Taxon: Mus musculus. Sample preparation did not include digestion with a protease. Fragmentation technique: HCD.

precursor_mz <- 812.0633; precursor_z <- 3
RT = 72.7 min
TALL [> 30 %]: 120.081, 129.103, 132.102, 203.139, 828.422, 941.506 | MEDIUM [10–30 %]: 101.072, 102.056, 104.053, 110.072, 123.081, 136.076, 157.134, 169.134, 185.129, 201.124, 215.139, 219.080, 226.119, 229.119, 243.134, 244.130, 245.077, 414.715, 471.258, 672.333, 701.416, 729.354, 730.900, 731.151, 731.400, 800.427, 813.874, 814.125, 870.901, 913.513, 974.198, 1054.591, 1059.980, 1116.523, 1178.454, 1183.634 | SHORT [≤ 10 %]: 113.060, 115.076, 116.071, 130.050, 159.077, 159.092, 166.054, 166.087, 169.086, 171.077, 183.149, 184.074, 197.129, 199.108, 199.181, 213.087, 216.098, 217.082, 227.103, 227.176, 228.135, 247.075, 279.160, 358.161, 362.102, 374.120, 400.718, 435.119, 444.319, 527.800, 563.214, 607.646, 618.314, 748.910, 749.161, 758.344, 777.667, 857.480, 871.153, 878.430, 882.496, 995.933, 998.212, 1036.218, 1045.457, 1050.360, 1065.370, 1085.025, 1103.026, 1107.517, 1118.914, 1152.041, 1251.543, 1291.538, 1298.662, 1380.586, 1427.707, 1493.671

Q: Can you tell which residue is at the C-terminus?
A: It is leucine or isoleucine (L/I).

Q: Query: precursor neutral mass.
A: 2433.168 Da, the result of (m/z minus 1.00728) times 3.

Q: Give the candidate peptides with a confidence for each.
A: LRDESAGVILEDEEM[+15.9949]DGDKLAI [near certain, 99%]

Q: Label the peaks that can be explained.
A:
  102.056 immonium E
  104.053 immonium M
  132.102 y1
  185.129 y2-H2O
  203.139 y2
  216.098 internal SAG
  228.135 internal AGV
  358.161 internal LED
  374.120 internal EDE
  414.715 b8²⁺
  435.119 internal M[+15.9949]DGD
  444.319 y4
  471.258 b9²⁺
  527.800 b10²⁺
  672.333 b6
  729.354 b7
  731.400 y7
  800.427 a8
  828.422 b8
  878.430 y8
  913.513 a9
  941.506 b9
  995.933 b18²⁺
  1054.591 b10
  1059.980 b19²⁺
  1107.517 b20-H2O²⁺
  1116.523 b20²⁺
  1152.041 b21²⁺
  1183.634 b11
  1251.543 y11
  1298.662 b12
  1380.586 y12
  1427.707 b13
  1493.671 y13

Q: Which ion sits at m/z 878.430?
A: At m/z 878.430: y8, corresponding to the last 8 residues (MDGDKLAI), charge 1+.

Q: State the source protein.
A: Protein phosphatase 1 regulatory subunit 17 (Ppp1r17, Q9Z2E4), residues 138 to 159.

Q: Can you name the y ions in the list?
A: y1, y2, y4, y7, y8, y11, y12 and y13.

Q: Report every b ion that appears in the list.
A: b6, b7, b8, b9, b10, b11, b12, b13, b18, b19, b20 and b21.